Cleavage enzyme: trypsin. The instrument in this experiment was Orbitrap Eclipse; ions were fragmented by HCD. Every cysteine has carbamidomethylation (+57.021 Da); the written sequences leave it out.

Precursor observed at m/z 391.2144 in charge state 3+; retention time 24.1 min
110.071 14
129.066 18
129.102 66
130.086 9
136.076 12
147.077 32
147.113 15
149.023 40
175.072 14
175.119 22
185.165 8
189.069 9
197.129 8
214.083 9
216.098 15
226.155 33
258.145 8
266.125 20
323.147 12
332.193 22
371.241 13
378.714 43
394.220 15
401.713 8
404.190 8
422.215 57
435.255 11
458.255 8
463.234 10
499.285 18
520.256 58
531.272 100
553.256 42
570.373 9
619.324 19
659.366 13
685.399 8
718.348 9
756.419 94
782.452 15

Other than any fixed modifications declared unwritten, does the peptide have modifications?
Negative.

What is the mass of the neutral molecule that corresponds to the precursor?
M = (m/z − 1.00728) × 3 = 1170.621 Da.

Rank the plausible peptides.
SSGALPKPQMR
Match confidence: 99%

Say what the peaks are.
a2 (147.08), b2 (175.07), y1 (175.12), b3-H2O (214.08), internal-SGA (216.10), y6²⁺ (378.71), y7²⁺ (435.26), y9²⁺ (499.29), y4 (531.27), y5 (659.37), y6 (756.42)

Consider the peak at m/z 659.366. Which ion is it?
The peak at m/z 659.366 is the ion y5, which here means the last 5 residues (KPQMR), charge 1+.